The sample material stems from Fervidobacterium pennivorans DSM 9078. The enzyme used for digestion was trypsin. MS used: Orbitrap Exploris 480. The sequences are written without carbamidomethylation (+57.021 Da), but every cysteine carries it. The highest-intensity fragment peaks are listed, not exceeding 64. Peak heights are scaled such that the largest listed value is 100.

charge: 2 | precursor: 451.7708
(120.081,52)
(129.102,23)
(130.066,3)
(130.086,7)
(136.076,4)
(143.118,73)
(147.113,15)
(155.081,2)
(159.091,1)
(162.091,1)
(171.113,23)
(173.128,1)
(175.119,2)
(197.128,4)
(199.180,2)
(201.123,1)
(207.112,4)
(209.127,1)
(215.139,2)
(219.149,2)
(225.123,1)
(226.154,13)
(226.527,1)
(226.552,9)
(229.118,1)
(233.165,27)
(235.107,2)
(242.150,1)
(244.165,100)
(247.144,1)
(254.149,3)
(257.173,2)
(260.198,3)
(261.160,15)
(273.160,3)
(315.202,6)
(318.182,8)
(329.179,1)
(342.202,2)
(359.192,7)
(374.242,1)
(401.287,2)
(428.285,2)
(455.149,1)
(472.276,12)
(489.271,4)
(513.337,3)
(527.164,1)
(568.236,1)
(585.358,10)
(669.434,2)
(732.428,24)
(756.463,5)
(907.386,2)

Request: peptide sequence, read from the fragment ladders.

For precursor m/z 451.7708 and charge 2+: neutral mass 901.527 Da.

y-ion series, C-terminus onward, starting at 19.018 (water plus a proton):
y1 147.113: +128.095 = K
y2 244.165: +97.052 = P
y3 359.192: +115.027 = D
y4 472.276: +113.084 = L/I
y5 585.358: +113.082 = L/I
y6 732.428: +147.070 = F
Between the last y ion and the whole peptide (MH+): 170.11 = a gap that may be A + V, or G + L/I (this step gives no order)

b series | from N-terminus | start H+ (1.007):
b2 171.113: +170.106 = a gap that may be A + V, or G + L/I (this step gives no order)
b3 318.182: +147.069 = F

So far the sequence reads <170.106>FLLDPK, with masses in place of the unread parts. Each L may be isoleucine.

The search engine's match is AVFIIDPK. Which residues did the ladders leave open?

170.106 = AV (calculated 170.106)
The peptide's calculated mass is 901.527 Da.

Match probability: 0.99
Peak annotations:
y2: 244.165
a2: 143.118
immonium F: 120.081
FI-CO internal: 233.165
y6: 732.428
b2: 171.113
y1-H2O: 129.102
FI internal: 261.160
y1: 147.113
y2-H2O: 226.154
y4: 472.276
y5: 585.358
b3: 318.182
y1-NH3: 130.086
y3: 359.192
FIID internal: 489.271
VF-CO internal: 219.149
IID internal: 342.202
ID-CO internal: 201.123
VF internal: 247.144
ID internal: 229.118
FII internal: 374.242